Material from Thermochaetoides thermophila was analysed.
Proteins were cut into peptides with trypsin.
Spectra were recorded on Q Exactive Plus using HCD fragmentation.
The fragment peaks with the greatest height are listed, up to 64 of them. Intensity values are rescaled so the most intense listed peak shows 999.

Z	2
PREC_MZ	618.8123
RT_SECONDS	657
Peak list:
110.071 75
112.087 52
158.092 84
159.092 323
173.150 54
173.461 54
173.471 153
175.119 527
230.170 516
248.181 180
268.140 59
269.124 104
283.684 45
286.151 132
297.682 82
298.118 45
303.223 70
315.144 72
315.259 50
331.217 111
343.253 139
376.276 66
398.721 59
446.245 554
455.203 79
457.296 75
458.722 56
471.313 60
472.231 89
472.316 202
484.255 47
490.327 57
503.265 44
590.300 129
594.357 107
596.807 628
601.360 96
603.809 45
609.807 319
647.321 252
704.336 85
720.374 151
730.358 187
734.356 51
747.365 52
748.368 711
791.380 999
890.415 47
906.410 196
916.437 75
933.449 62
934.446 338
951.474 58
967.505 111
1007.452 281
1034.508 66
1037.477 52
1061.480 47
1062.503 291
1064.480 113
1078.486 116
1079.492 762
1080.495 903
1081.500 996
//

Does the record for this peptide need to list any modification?
Yes, this peptide has a TMT 6/10/11-plex tag on the N-terminus.

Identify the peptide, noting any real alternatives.
(+229.16)-TDGSGTWQR
Match probability: 99%

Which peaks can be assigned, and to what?
175.119: y_1
734.356: y_6
791.380: y_7
906.410: y_8
331.217: b_1
446.245: b_2
503.265: b_3
590.300: b_4
647.321: b_5
748.368: b_6
934.446: b_7
1062.503: b_8
158.092: y_1-NH3
286.151: y_2-NH3
472.231: y_3-NH3
730.358: b_6-H2O
916.437: b_7-H2O
303.223: a_1
720.374: a_6
1034.508: a_8
609.807: precursor-H2O^2
315.144: internal WQ
112.087: imm(R-NH3)
159.092: imm(W)
230.170: whole tag

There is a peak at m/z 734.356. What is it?
m/z 734.356, ion y_6, the last 6 residues (SGTWQR), charge 1+.

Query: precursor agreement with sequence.
The error is +0.2 ppm, given a calculated m/z of 618.8122.

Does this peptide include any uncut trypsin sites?
Zero.

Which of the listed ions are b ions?
b1, b2, b3, b4, b5, b6, b7 and b8.